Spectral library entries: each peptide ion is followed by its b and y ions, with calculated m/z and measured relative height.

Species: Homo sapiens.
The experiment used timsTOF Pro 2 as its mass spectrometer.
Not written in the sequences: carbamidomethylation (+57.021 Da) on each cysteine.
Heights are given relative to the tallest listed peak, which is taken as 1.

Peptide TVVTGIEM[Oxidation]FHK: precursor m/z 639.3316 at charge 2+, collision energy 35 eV
431.240=0.20 y3
578.276=0.85 y4
707.318=0.89 y5
877.424=0.54 y7
978.471=1.00 y8
1077.540=0.37 y9

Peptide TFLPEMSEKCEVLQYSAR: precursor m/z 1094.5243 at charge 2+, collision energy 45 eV
333.188=0.74 y3
496.251=1.00 y4
624.310=0.62 y5
737.394=0.74 y6
836.462=0.53 y7
1125.536=0.51 y9

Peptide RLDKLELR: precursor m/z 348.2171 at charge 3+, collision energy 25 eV
270.192=0.39 b2
288.203=0.18 y2
385.219=1.00 b3
417.246=0.84 y3
513.314=0.35 b4
530.330=0.70 y4
886.536=0.23 y7

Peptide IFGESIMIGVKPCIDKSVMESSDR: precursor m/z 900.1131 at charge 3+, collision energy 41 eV
261.160=0.29 b2
318.181=0.76 b3
447.224=0.49 b4
464.210=0.33 y4
519.748=0.24 y9++
534.256=0.11 b5
593.253=0.24 y5
647.340=0.74 b6
724.293=0.22 y6
762.345=0.24 y13++
778.380=0.25 b7
823.361=0.76 y7
826.393=0.46 y14++
875.927=0.14 y15++
891.464=0.27 b8
904.438=1.00 y16++
910.393=0.13 y8
938.489=0.25 b17++
960.979=0.48 y17++
1026.500=0.55 y18++
1038.488=0.60 y9
1083.042=0.37 y19++
1126.558=0.24 y20++
1153.515=0.29 y10
1191.079=0.24 y21++
1219.590=0.46 y22++
1266.599=0.24 y11
1293.124=0.62 y23++
1523.683=0.12 y13

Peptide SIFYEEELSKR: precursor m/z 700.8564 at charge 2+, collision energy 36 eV
303.214=0.37 y2
348.192=0.43 b3
390.246=0.26 y3
503.330=0.15 y4
632.373=1.00 y5
640.298=0.27 b5
761.415=0.60 y6
890.458=0.77 y7
1011.467=0.26 b8
1053.521=0.57 y8
1200.589=0.66 y9

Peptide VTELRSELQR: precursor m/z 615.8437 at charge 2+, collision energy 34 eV
330.166=0.52 b3
416.262=0.48 y3
545.304=0.44 y4
599.351=1.00 b5
632.336=0.88 y5
815.426=0.96 b7
928.510=0.80 b8
1056.568=0.84 b9

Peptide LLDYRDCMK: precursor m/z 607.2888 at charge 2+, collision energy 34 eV
438.184=0.50 y3
661.367=0.54 b5
709.312=0.82 y5
872.375=0.22 y6
936.424=0.52 b7
987.402=0.56 y7
1100.486=1.00 y8

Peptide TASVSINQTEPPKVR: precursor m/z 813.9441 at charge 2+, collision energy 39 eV
260.124=0.53 b3
446.225=0.72 b5
499.335=1.00 y4
559.309=0.17 b6
596.388=0.78 y5
725.430=0.41 y6
801.410=0.36 b8
826.478=0.17 y7
954.537=0.29 y8
1031.500=0.17 b10
1068.580=0.86 y9
1181.664=0.41 y10
1268.696=0.24 y11

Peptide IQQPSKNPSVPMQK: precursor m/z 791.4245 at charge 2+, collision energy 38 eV
406.212=0.95 y3
503.265=1.00 y4
602.333=0.56 y5
786.418=0.85 y7
796.431=0.78 b7
1079.584=0.18 b10
1212.641=0.73 y11